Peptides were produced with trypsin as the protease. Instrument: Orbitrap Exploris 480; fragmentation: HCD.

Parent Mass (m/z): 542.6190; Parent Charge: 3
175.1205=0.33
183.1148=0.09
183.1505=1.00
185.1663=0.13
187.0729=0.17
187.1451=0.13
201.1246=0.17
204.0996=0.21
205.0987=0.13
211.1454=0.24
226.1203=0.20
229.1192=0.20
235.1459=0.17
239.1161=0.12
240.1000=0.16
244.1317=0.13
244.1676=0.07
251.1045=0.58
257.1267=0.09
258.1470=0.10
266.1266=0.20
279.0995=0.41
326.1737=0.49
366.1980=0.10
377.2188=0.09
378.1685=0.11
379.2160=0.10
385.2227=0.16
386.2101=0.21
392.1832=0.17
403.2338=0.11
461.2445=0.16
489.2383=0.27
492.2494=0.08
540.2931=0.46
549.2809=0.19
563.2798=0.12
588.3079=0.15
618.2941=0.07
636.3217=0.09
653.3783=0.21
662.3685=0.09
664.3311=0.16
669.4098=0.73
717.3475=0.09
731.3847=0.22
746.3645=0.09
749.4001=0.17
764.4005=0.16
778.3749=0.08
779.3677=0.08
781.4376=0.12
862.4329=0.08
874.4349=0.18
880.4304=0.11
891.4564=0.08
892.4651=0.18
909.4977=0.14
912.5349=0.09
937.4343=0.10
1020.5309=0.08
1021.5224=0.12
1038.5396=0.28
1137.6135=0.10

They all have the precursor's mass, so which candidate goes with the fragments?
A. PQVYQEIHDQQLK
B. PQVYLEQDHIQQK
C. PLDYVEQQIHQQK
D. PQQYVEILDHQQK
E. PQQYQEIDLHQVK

The peptide is PLDYVEQQIHQQK (C). The b and y ions that match come to 1 for A, 3 for B, 12 for C, 3 for D and 1 for E.

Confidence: 0.99
Explained peaks:
183.1505: a2
211.1454: b2
258.1470: y2-NH3
326.1737: b3
378.1685: int DYV
385.2227: y3-H2O
386.2101: y3-NH3
392.1832: int LDY
403.2338: y3
461.2445: a4
489.2383: b4
540.2931: y4
588.3079: b5
653.3783: y5
717.3475: b6
781.4376: y6
892.4651: y7-NH3
909.4977: y7
1020.5309: y8-H2O
1021.5224: y8-NH3
1038.5396: y8
1137.6135: y9